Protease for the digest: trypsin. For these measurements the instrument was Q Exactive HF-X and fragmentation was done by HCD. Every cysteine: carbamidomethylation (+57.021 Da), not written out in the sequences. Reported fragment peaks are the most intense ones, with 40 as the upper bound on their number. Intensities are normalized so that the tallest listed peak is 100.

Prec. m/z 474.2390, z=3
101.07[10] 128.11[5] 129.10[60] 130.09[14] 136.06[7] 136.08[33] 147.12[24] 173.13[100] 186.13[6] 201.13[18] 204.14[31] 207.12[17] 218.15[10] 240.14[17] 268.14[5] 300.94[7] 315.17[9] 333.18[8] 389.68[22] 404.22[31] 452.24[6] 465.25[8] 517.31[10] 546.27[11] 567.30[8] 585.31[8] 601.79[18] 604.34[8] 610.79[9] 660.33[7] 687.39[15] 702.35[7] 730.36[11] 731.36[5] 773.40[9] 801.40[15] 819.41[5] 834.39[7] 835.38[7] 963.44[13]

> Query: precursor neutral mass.
The calculation (m/z − 1.00728) × 3 returns 1419.695 Da.

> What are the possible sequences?
TVEKEDDSLAEGK
Assignment confidence: near certain, 99%
Close rivals: none

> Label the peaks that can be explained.
129.10 [y1-H2O], 130.09 [y1-NH3], 147.12 [y1], 173.13 [a2], 186.13 [y2-H2O], 201.13 [b2], 204.14 [y2], 315.17 [y3-H2O], 333.18 [y3], 404.22 [y4], 517.31 [y5], 546.27 [y10^2], 601.79 [y11-H2O^2], 604.34 [y6], 610.79 [y11^2], 660.33 [y12^2], 834.39 [y8], 963.44 [y9]